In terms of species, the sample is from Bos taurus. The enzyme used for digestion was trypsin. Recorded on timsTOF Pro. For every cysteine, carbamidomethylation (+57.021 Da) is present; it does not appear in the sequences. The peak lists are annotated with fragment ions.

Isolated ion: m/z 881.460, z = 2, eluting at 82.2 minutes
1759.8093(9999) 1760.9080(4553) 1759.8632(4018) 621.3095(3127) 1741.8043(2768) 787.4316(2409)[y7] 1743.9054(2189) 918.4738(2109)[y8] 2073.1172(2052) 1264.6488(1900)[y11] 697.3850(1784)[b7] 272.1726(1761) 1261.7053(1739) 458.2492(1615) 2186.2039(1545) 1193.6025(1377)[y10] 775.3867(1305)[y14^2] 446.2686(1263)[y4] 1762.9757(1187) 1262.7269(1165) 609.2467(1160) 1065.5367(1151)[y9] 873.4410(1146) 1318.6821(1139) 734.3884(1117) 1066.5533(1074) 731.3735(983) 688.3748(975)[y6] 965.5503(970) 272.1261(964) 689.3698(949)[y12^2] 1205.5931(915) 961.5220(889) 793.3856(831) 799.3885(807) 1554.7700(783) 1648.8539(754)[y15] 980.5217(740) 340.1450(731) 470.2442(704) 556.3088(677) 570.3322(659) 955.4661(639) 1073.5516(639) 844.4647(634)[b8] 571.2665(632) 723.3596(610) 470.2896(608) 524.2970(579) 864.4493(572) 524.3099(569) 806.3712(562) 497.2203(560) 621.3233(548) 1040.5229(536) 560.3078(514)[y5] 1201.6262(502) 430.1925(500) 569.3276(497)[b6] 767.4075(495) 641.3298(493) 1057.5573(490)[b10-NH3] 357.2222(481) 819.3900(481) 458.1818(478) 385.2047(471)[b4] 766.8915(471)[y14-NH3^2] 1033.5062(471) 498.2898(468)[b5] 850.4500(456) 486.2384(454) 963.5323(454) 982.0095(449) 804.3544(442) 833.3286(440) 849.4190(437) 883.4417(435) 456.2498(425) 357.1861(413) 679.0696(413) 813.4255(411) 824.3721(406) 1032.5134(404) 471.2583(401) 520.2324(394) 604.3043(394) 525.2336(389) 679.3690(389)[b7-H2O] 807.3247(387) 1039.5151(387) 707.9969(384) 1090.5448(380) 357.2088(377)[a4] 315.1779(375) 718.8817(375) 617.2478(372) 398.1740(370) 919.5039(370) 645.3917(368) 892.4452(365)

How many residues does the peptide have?
It has 16 residues.

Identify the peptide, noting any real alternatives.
{"IVGDLAQFMVQNGLTR": "probable"}

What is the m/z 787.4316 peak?
m/z 787.4316 is assigned as y7, that is, the last 7 residues (VQNGLTR), charge 1+.

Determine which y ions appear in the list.
y4, y5, y6, y7, y8, y9, y10, y11, y12, y14 and y15.

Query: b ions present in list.
b4, b5, b6, b7 and b8.